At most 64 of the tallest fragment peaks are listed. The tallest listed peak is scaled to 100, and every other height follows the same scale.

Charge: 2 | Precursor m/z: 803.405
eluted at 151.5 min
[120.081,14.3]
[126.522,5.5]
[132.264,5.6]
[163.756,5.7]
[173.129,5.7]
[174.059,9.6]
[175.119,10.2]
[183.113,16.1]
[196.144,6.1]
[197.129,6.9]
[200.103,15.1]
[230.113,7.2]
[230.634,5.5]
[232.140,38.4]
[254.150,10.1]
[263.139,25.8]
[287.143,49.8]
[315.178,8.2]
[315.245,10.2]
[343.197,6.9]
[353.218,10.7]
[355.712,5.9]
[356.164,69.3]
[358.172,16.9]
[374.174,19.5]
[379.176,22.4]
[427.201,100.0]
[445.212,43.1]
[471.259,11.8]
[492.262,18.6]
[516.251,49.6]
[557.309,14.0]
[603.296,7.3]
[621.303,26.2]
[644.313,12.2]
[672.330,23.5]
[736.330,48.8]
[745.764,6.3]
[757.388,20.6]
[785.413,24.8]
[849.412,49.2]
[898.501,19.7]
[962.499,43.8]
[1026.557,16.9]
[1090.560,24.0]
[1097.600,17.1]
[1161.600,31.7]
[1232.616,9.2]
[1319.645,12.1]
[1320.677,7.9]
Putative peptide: [Acetyl]-MISAAQLLDELM[Oxidation]GR
Match confidence: 0.99
Modified residues: acetylation on the N-terminus and oxidation on M12; Formula: C67H116N18O23S2; Calculated monoisotopic mass: 1604.7902 Da; Explained intensity: 83%; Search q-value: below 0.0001; Source protein: Luc7-like protein 3 (Luc7l3, Q5SUF2); Position in protein: 1-14; Taxon: Mus musculus; Neutral mass: 1604.795 Da
Peaks accounted for:
m/z 174.06: b1
m/z 175.12: y1
m/z 200.10: internal AQ
m/z 230.11: internal SAA
m/z 232.14: y2
m/z 287.14: b2
m/z 315.18: y3-CH4SO
m/z 343.20: internal ISAA
m/z 356.16: b3-H2O
m/z 358.17: internal SAAQ
m/z 374.17: b3
m/z 379.18: y3
m/z 427.20: b4-H2O
m/z 445.21: b4
m/z 492.26: y4
m/z 516.25: b5
m/z 603.30: y5-H2O
m/z 621.30: y5
m/z 644.31: b6
m/z 672.33: y6-CH4SO
m/z 736.33: y6
m/z 757.39: b7
m/z 785.41: y7-CH4SO
m/z 849.41: y7
m/z 898.50: y8-CH4SO
m/z 962.50: y8
m/z 1026.56: y9-CH4SO
m/z 1090.56: y9
m/z 1097.60: y10-CH4SO
m/z 1161.60: y10
m/z 1232.62: y11
m/z 1319.65: y12

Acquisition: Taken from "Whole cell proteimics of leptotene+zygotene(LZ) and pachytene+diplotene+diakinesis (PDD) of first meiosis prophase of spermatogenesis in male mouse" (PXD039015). The sample was obtained from Mus musculus. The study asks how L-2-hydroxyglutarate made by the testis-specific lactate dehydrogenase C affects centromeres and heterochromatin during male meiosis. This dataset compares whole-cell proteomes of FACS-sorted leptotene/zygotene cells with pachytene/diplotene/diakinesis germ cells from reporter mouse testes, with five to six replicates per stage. The protease used was trypsin. Instrument = Q Exactive Plus; fragmentation = HCD.